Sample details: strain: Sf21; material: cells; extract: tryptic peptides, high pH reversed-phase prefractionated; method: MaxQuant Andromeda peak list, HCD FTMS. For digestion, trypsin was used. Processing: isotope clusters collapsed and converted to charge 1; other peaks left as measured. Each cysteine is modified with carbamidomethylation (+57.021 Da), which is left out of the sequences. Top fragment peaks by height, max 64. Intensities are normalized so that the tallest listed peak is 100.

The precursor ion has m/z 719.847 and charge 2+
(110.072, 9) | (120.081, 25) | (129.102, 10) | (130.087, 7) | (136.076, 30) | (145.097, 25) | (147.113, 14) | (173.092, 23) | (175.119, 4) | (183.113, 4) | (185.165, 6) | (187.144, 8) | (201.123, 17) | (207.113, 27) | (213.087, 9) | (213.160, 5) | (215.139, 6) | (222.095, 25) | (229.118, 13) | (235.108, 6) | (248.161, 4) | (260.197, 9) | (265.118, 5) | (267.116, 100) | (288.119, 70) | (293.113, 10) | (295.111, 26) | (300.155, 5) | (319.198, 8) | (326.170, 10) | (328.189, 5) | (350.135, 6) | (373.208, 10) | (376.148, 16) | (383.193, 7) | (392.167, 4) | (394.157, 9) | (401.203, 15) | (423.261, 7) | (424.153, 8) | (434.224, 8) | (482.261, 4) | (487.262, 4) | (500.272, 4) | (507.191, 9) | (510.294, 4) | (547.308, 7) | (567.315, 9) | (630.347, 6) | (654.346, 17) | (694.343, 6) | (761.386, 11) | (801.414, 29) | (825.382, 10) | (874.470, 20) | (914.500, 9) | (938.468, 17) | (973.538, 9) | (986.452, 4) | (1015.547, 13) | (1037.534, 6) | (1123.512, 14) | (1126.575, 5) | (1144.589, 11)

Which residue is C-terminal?
Lysine, symbol K.

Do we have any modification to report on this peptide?
None.

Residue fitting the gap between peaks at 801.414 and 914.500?
The residue matching the gap of 113.086 is leucine or isoleucine (L/I), residue mass 113.084.

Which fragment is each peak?
| m/z | ion |
|---|---|
| 120.081 | imm. F |
| 129.102 | y1-H2O |
| 130.087 | y1-NH3 |
| 136.076 | imm. Y |
| 147.113 | y1 |
| 187.144 | internal TI-CO |
| 207.113 | internal FS-CO |
| 215.139 | internal TI |
| 235.108 | internal FS |
| 260.197 | y2 |
| 265.118 | internal YE-CO |
| 267.116 | a2 |
| 293.113 | internal YE |
| 295.111 | b2 |
| 423.261 | y3 |
| 424.153 | b3 |
| 507.191 | b4-H2O |
| 510.294 | y4 |
| 567.315 | y5 |
| 654.346 | y6 |
| 801.414 | y7 |
| 914.500 | y8 |
| 1015.547 | y9 |
| 1126.575 | y10-H2O |
| 1144.589 | y10 |

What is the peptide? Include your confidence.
{"MYETIFSGSYLK": 0.99}